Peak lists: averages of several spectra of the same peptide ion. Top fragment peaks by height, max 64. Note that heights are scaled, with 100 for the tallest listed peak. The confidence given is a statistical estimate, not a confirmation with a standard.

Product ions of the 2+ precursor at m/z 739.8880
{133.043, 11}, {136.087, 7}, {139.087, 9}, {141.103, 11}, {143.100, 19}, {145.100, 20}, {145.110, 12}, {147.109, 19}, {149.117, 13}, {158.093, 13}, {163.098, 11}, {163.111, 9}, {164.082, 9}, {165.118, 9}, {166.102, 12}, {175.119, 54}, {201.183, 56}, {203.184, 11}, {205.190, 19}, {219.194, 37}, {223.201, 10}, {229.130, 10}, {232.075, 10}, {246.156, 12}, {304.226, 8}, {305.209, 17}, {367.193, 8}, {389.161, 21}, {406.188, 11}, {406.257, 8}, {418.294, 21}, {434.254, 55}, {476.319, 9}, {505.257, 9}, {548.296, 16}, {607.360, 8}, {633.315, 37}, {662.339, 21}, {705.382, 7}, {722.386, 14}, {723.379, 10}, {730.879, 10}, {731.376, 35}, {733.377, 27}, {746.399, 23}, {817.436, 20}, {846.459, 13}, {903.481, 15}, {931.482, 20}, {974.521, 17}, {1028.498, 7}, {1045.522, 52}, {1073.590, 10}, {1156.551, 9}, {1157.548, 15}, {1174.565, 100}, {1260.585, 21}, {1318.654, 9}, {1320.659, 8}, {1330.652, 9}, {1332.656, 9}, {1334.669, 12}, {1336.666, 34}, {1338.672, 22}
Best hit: (itraq8)-ENNALGAVC(cam)AR
Confidence in the match: 0.99
Formula: C53[13C]7H103N20[15N]O20S; Share of listed intensity explained: 48%; From protein: NAD-dependent dihydropyrimidine dehydrogenase subunit PreT (preT, P76440); Location: 65-75; Species: Escherichia coli
Annotated peaks: b(1) 434.254, y(1) 175.119, y(10) 1045.522, y(6) 633.315, precursor-NH3++ 731.376, b(4) 733.377, y(7) 746.399, y(3)-NH3 389.161, b(3) 662.339, y(9) 931.482, y(8) 817.436, b(7) 974.521, whole tag 305.209, b(2) 548.296, b(6) 903.481, y(1)-NH3 158.093, b(5) 846.459, y(2) 246.156, y(3) 406.188, imm. C(cam) 133.043, precursor-H2O++ 730.879, b(8) 1073.590, y(2)-NH3 229.130, int. C(cam)A 232.075, y(4) 505.257, a(1) 406.257, y(10)-NH3 1028.498, a(4) 705.382

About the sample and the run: The specimen is from Escherichia coli. Which fragmentation method? HCD.